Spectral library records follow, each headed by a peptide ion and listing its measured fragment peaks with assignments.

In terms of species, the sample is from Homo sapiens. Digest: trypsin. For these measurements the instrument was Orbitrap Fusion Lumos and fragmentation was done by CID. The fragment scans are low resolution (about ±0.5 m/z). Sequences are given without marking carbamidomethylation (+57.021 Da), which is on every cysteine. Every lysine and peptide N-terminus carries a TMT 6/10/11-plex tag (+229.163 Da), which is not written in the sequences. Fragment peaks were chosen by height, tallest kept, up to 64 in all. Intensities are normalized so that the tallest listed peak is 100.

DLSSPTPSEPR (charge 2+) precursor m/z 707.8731
272.15: 53% <y(2)>
273.11: 5%
276.15: 7%
345.18: 29% <b(1)>
430.36: 8% <a(2)>
458.27: 10% <b(2)>
466.00: 5%
473.23: 7%
490.32: 5%
545.34: 10% <b(3)>
547.30: 7%
554.28: 7%
561.12: 6%
573.71: 12%
585.20: 11% <y(5)>
586.34: 6%
608.15: 6%
614.35: 6% <b(4)-H2O>
615.24: 5%
623.30: 12%
632.32: 19% <b(4)>
633.23: 5% <b(4) M+1>
649.23: 6%
658.97: 5%
659.84: 7%
668.75: 9%
673.35: 7%
675.53: 21%
676.41: 8%
677.51: 9%
681.83: 9%
685.75: 21%
686.37: 28% <y(6)>
687.20: 5% <y(6) M+1>
688.33: 5%
689.24: 5%
690.15: 27%
692.98: 15%
695.69: 5%
698.93: 28% <p-H2O 2+>
766.32: 9% <y(7)-NH3>
783.38: 24% <y(7)>
802.90: 7%
812.40: 6% <b(6)-H2O>
816.23: 6%
830.45: 34% <b(6)>
831.36: 8% <b(6) M+1>
844.72: 5%
868.37: 8%
870.51: 10% <y(8)>
879.34: 8%
957.57: 24% <y(9)>
958.66: 6% <y(9) M+1>
1010.45: 9%
1014.52: 15% <b(8)>
1070.62: 20% <y(10)>
1097.52: 5%
1125.58: 13% <b(9)-H2O>
1143.67: 100% <b(9)>
1144.67: 13% <b(9) M+1>
1257.65: 13%
1258.67: 18%
1259.76: 8%
1260.74: 8%
P(correct): 0.99